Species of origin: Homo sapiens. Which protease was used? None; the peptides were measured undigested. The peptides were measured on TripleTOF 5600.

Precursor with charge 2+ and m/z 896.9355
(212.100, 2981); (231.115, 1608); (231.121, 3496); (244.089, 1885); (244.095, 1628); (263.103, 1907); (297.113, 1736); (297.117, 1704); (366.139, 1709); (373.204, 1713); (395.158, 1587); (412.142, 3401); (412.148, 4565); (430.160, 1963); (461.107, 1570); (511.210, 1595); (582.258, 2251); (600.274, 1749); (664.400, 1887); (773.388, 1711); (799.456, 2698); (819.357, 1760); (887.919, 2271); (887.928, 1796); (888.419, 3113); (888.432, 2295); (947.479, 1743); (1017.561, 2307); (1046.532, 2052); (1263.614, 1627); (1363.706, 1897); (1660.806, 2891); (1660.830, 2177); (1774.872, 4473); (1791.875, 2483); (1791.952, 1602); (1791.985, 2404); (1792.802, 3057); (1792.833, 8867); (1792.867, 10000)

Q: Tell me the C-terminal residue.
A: Asparagine, written N.

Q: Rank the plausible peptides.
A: EGAGDVAFVKHSTVFDN
Est. probability: 99%
Close rivals: nothing close

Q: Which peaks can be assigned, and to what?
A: 244.095: int. AGD | 297.117: b4-H2O | 395.158: y3 | 412.148: b5-H2O | 430.160: b5 | 582.258: b7-H2O | 773.388: b15^2 | 887.919: precursor-H2O^2 | 888.419: precursor-NH3^2 | 888.432: precursor-H2O^2+i | 1046.532: y9 | 1363.706: y12 | 1660.806: b16 | 1792.867: precursor